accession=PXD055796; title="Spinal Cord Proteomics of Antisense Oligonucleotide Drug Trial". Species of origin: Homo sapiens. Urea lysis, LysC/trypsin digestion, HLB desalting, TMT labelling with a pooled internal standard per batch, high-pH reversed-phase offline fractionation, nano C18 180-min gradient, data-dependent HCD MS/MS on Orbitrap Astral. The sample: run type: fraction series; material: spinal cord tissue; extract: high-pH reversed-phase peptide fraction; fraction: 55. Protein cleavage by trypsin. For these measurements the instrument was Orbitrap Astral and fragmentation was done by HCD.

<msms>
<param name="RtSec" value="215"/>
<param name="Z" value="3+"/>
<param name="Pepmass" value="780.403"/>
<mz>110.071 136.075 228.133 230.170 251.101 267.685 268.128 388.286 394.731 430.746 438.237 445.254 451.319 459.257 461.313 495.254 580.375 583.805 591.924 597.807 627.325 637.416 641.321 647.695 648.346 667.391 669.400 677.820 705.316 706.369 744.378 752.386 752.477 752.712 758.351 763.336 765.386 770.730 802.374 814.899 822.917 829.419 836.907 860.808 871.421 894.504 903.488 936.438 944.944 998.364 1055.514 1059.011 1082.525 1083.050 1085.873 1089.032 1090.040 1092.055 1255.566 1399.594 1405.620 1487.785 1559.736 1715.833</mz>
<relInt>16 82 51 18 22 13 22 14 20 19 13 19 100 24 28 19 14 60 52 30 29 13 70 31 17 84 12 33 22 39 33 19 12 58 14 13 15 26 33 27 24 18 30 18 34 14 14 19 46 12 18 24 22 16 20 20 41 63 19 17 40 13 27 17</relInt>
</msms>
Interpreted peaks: 451.32: y1; 667.39: y3; 461.31: b1; 394.73: b4++; 459.26: b5++; 597.81: b8++; 641.32: b9++; 1559.74: b11; 836.91: b12++; 944.94: b14++; 871.42: b13-H2O++; 936.44: b14-NH3++; 136.08: imm Y
Proposed peptide: [TMTpro]-RTPEEGGYSYDISEK[TMTpro] 0.99
Mods: a TMTpro tag on the N-terminus and a TMTpro tag on K15
Calculated monoisotopic mass: 2338.1938 Da
Matched intensity: 33%
Backbone bonds with an ion: 8 of 14
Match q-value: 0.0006
Protein's organism: Homo sapiens
Measured neutral mass: 2338.187 Da
Residues whose order the peaks leave open: T2-E4, G6-Y8, Y10-D11, S13-E14